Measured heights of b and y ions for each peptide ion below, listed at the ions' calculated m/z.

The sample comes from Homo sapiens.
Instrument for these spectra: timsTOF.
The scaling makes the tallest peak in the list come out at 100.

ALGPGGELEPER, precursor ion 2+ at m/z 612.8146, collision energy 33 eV
BEGIN PEAKS
242.150(66.4) "b3"
401.214(27.6) "y3"
453.246(22.4) "b6"
530.257(19.0) "y4"
582.288(71.5) "b7"
643.341(58.6) "y5"
695.372(21.6) "b8"
772.384(21.6) "y6"
829.405(47.4) "y7"
886.427(22.4) "y8"
983.479(36.2) "y9"
1040.501(100.0) "y10"
END PEAKS

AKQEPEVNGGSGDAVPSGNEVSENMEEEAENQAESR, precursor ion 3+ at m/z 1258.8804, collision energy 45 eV
BEGIN PEAKS
457.241(92.7) "b4"
462.231(50.3) "y4"
704.332(45.7) "y6"
782.404(29.8) "b7"
833.375(60.9) "y7"
1162.497(17.2) "y10"
1168.483(100.0) "y21^2+"
1253.535(29.2) "y23^2+"
1422.580(39.1) "y12"
END PEAKS

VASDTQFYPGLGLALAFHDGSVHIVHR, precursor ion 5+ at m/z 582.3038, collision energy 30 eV
BEGIN PEAKS
331.198(30.4) "y5^2+"
411.246(41.0) "y3"
578.802(30.4) "y10^2+"
602.278(51.6) "b6"
652.336(100.0) "y11^2+"
661.389(39.7) "y5"
744.397(28.6) "y13^2+"
749.346(43.5) "b7"
779.916(52.2) "y14^2+"
847.490(41.6) "y7"
904.511(51.6) "y8"
912.410(23.6) "b8"
950.021(54.1) "y18^2+"
1019.538(5.6) "y9"
END PEAKS

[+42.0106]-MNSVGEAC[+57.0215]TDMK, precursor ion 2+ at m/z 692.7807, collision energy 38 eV
BEGIN PEAKS
654.259(85.4) "y5"
660.266(48.5) "b6"
725.296(100.0) "y6"
854.338(60.2) "y7"
911.360(48.5) "y8"
END PEAKS

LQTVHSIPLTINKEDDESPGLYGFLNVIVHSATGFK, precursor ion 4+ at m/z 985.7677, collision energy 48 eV
BEGIN PEAKS
442.266(53.2) "b4"
452.250(61.5) "y4"
529.803(71.6) "y10^2+"
545.816(30.3) "b10^2+"
579.325(71.6) "b5"
610.320(36.7) "y6"
666.357(31.2) "b6"
716.901(96.3) "y13^2+"
747.378(58.7) "y7"
846.447(44.9) "y8"
960.523(60.5) "y18^2+"
1011.013(100.0) "b18^2+"
1088.050(67.9) "b20^2+"
1090.625(25.7) "b10"
1172.642(38.5) "y11"
1384.711(75.2) "b25^2+"
END PEAKS

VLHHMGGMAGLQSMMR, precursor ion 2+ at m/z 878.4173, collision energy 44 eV
BEGIN PEAKS
350.219(68.6) "b3"
487.278(17.5) "b4"
524.232(37.8) "y4"
618.318(100.0) "b5"
822.396(31.5) "y7"
1081.495(31.5) "y10"
1138.517(16.8) "y11"
1269.557(6.3) "y12"
END PEAKS